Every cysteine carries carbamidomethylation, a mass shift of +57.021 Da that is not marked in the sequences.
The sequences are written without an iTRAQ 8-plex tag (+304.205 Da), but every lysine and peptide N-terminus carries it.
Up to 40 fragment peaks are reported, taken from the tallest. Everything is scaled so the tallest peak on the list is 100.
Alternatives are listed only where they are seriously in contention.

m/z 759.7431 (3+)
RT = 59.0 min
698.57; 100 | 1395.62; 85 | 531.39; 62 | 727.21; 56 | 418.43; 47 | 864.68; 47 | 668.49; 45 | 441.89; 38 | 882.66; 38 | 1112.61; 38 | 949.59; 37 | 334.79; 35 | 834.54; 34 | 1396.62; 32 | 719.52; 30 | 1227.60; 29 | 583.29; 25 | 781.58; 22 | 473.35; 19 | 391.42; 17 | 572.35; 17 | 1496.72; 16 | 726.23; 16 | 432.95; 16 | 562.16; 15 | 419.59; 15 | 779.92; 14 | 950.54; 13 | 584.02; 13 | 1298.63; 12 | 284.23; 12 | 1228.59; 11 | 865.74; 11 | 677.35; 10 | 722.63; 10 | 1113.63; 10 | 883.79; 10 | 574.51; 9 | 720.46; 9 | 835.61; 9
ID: LIHLTPADYDDFVNAIR
Conf.: 0.99
Mods: only the fixed ones | Chemical formula: C97[13C]7H161N26[15N]O30 | Mass error: -1.5 ppm | Backbone bonds with an ion: 13 of 16 | From protein: Zinc finger, SWIM-type containing 8 (Zswim8, A0A8I6B124) | Protein positions: 1778-1794 | Neutral mass: 2276.207 Da | Residues whose order the peaks leave open: N14-R17
Annotated peaks:
- b3^2, 334.79
- b4^2, 391.42
- b1, 418.43
- b1 M+1, 419.59
- b5-18^2, 432.95
- b5^2, 441.89
- y4, 473.35
- b2, 531.39
- y5, 572.35
- b8-18^2, 574.51
- y15^3 or b8^2, 583.29
- b3, 668.49
- y12^2, 698.57
- y6, 719.52
- y6 M+1, 720.46
- b10^2, 722.63
- b11^2, 779.92
- b4, 781.58
- y7, 834.54
- y7 M+1, 835.61
- b5-18, 864.68
- b5-18 M+1, 865.74
- b5, 882.66
- b5 M+1, 883.79
- y8, 949.59
- y8 M+1, 950.54
- y9, 1112.61
- y9 M+1, 1113.63
- y10, 1227.60
- y10 M+1, 1228.59
- y11, 1298.63
- y12, 1395.62
- y12 M+1, 1396.62
- y13, 1496.72

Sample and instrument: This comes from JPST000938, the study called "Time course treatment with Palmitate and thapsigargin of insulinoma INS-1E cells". The biological material was derived from Rattus rattus. Sample details: material: INS-1E insulinoma cells; strain: INS-1E. Proteins were proteolysed with trypsin. Fragmentation: CID; instrument: LTQ Orbitrap Velos. Fragment masses are of low resolution, good to about 0.5 m/z.